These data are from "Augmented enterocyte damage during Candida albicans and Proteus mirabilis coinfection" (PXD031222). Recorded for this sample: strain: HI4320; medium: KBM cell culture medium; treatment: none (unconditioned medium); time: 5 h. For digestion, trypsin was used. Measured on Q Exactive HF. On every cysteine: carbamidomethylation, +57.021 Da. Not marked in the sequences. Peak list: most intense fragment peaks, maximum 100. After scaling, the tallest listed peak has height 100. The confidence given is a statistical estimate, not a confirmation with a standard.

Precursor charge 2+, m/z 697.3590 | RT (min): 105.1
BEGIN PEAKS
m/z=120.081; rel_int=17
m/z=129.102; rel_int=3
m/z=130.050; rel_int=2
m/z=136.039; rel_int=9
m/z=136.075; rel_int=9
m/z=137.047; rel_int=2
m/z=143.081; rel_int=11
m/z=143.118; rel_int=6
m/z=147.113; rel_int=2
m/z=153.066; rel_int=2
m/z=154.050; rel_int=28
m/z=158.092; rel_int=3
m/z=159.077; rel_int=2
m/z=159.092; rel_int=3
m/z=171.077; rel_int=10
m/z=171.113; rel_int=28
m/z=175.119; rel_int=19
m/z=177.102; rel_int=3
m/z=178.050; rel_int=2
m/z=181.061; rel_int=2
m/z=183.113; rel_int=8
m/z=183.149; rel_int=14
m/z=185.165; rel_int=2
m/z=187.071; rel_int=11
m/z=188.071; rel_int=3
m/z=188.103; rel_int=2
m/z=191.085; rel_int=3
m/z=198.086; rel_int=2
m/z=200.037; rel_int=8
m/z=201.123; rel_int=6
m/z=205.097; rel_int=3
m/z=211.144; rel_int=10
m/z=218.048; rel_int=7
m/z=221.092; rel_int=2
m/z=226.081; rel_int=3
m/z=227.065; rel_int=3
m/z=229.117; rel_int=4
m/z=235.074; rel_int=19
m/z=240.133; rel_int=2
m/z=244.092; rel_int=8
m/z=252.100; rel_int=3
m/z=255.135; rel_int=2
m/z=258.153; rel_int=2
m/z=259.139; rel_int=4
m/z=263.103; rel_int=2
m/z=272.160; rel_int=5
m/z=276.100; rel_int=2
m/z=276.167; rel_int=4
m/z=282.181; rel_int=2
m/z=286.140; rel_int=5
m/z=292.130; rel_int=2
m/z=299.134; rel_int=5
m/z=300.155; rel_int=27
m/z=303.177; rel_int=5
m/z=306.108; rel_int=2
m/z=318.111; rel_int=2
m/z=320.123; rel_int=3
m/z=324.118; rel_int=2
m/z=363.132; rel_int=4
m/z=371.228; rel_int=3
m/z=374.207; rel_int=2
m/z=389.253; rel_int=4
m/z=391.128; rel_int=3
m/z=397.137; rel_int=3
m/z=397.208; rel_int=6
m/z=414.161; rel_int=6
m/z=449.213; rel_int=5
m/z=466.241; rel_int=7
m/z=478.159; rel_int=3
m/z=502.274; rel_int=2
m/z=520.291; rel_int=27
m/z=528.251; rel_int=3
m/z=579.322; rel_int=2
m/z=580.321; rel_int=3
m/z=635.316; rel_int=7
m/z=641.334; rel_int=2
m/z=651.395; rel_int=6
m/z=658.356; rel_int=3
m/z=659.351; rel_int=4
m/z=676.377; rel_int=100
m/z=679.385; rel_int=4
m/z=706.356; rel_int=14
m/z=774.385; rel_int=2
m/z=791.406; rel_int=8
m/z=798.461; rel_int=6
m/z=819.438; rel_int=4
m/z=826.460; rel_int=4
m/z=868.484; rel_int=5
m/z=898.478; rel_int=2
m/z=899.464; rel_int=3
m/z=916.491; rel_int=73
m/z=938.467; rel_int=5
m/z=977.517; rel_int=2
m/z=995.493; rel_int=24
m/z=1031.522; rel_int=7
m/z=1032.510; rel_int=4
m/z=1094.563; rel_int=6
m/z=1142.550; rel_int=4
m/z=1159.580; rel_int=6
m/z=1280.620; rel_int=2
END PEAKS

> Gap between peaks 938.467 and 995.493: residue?
gap=57.026; residue=glycine (G); residue mass=57.021

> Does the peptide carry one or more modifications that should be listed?
No, none.

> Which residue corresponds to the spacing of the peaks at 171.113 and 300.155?
Observed difference: 129.042. Matching residue: glutamate (E). Residue mass: 129.043.

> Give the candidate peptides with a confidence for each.
  LGEVGFDPIYGAR, probability 0.99

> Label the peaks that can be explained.
175.119 [y1 +R]; 303.177 [y3 +GA]; 466.241 [y4 +Y]; 579.322 [y5 +I]; 676.377 [y6 +P]; 791.406 [y7 +D]; 938.467 [y8 +F]; 995.493 [y9 +G]; 1094.563 [y10 +V]; 1280.620 [y12 +GE]; 171.113 [b2 +LG]; 300.155 [b3 +E]; 158.092 [y1-NH3]; 449.213 [y4-NH3]; 659.351 [y6-NH3]; 774.385 [y7-NH3]; 143.118 [a2]; 272.160 [a3]; 286.140 [int(GEV)]; 292.130 [int(YGA)]; 320.123 [int(GFD)]; 374.207 [int(PIY)]; 120.081 [imm. F]; 136.075 [imm. Y]

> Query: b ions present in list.
b2 and b3.

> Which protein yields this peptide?
Chaperone protein ClpB (clpB, B4EUX6, Proteus mirabilis), residues 803 to 815.

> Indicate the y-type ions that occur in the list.
y1, y3, y4, y5, y6, y7, y8, y9, y10 and y12.